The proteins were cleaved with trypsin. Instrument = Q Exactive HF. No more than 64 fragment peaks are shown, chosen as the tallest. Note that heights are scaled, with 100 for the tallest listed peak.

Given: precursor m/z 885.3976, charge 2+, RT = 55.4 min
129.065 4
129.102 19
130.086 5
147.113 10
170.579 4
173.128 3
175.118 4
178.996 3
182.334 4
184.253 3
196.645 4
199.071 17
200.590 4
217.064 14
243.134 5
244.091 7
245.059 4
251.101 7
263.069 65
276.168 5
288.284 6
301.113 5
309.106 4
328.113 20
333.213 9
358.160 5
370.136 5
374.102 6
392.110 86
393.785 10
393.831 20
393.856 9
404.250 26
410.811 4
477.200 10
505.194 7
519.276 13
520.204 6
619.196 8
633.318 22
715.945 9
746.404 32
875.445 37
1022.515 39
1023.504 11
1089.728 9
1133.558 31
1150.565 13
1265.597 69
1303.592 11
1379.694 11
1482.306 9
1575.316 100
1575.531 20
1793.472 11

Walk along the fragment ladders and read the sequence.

Since the precursor at m/z 885.3976 has charge 2+, its neutral mass is 1768.781 Da.

y ladder, read from the C-terminal end, beginning with water plus a proton (19.018):
y1 147.113: +128.095 = K
y3 333.213: +186.100 = maybe S + V; order not shown
y4 404.250: +71.037 = A
y5 519.276: +115.026 = D
y6 633.318: +114.042 = N
y7 746.404: +113.086 = L/I
y8 875.445: +129.041 = E
y9 1022.515: +147.070 = F
y10 1150.565: +128.050 = Q
y11 1265.597: +115.032 = D
Interval from the last y ion to the full peptide (MH+): 504.19 = a gap, not read here

Start at 1.007 (a proton) and follow the b series from the N-terminus:
b2 263.069: +262.062 = maybe D + M(+15.99), or M + M; order not shown
b3 392.110: +129.041 = E
b4 505.194: +113.084 = L/I

Together the steps give {262.062}ELDQFELNDA{186.100}K, with each open stretch written as its mass. L is written for L/I.

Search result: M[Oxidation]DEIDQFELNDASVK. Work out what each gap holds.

Gap 262.062 -> M[Oxidation]D (262.062)
Gap 186.100 -> SV (186.100)
The peptide's calculated mass is 1768.783 Da.

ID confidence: very strong, 99%
Assignments:
392.110 → b3
1265.597 → y11
263.069 → b2
1022.515 → y9
875.445 → y8
746.404 → y7
404.250 → y4
633.318 → y6
328.113 → b3-CH4SO
129.102 → y1-H2O
199.071 → b2-CH4SO
1150.565 → y10
519.276 → y5
477.200 → a4
147.113 → y1
333.213 → y3
244.091 → internal DQ
505.194 → b4
374.102 → b3-H2O
520.204 → internal DQFE
243.134 → internal EI
301.113 → internal NDA
358.160 → internal DEI
130.086 → y1-NH3
245.059 → b2-H2O